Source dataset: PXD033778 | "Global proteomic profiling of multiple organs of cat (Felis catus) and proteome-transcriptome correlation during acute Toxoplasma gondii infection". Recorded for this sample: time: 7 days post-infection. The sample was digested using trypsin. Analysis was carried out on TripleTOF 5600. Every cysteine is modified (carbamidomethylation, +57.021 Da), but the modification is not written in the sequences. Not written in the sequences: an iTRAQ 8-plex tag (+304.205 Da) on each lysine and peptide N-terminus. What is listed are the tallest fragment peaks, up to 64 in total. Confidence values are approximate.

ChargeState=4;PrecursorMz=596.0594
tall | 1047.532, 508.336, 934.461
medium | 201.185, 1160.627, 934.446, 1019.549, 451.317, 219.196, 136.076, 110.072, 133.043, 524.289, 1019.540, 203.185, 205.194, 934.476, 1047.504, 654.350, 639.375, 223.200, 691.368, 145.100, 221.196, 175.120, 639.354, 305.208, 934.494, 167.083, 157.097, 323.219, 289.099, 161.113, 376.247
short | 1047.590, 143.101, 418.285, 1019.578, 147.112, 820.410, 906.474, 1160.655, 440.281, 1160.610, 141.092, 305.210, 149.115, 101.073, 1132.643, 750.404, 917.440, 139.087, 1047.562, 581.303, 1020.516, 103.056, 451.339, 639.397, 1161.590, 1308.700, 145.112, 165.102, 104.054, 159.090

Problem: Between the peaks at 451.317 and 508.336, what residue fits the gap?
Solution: Measured gap 57.019 versus residue mass 57.021: a match to glycine (G).

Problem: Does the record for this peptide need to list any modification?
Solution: No, there is none to report.

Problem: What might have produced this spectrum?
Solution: RDDENLIFFCQMGK
Certainty: almost certain, 99%

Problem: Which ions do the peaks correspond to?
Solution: 451.317 y1, 508.336 y2, 639.375 y3, 691.368 b3, 820.410 b4, 934.446 b5, 1047.532 b6, 1160.627 b7, 654.350 b8^2, 750.404 y4-17, 917.440 b5-17, 1019.540 a6, 104.054 M immonium, 133.043 C(cam) immonium, 305.210 tag ion

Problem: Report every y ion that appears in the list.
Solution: y1, y2 and y3.

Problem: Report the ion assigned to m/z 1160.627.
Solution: Ion: b7. m/z: 1160.627. Corresponds to the first 7 residues (RDDENLI), charge 1+.